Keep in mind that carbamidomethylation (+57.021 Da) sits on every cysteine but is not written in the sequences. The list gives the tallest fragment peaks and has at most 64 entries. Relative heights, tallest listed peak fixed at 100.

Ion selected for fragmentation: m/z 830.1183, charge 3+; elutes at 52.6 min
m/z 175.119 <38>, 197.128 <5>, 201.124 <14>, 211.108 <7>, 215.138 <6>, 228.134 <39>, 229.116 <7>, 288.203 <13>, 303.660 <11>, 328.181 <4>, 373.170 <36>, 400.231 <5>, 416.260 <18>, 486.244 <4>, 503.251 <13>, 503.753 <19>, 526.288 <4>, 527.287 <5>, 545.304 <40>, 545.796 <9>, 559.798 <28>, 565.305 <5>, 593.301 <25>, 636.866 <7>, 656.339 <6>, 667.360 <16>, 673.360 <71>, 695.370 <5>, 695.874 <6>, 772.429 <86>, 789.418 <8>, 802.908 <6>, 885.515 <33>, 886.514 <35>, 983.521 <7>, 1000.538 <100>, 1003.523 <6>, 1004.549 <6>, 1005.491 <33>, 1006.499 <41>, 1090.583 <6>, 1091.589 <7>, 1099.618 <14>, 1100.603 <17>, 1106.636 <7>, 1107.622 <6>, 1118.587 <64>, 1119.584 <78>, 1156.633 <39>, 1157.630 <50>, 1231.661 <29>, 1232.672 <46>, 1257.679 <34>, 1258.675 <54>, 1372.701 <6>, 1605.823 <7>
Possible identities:
1) VQVEHPVSELITGVDIVQEQIR	very high, 99%
Calculated mass: 2487.3333 Da; Bond coverage: 16 of 21; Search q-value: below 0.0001; Observed mass: 2487.333 Da; Order not shown by the fragments: V1-Q2, V3-H5, P6-V7, S8-E9
Peak identities:
175.119	y1+
288.203	y2+
416.260	y3+
545.304	y4+
673.360	y5+
772.429	y6+
885.515	y7+
1000.538	y8+
1099.618	y9+
1156.633	y10+
1257.679	y11+
228.134	b2+
593.301	b5+
789.418	b7+
1005.491	b9+
503.251	b9++
1118.587	b10+
559.798	b10++
1231.661	b11+
695.370	b13++
1157.630	b21++
527.287	y4-H2O+
656.339	y5-NH3+
328.181	y5-H2O++
983.521	y8-NH3+
211.108	b2-NH3+
1372.701	b13-NH3+
565.305	a5+
1090.583	a10+
197.128	int PV
201.124	int VE-CO
215.138	int IT
229.116	int VE
373.170	int TGVD
526.288	int PVSEL
695.874	b13++ isotope
886.514	y7+ isotope
1006.499	b9+ isotope
1091.589	a10+ isotope
1119.584	b10+ isotope

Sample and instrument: Organism: Burkholderia sp. H5.7(2011). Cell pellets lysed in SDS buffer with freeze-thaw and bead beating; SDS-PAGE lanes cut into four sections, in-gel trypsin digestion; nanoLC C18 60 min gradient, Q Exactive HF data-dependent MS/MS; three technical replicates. The digestion used trypsin.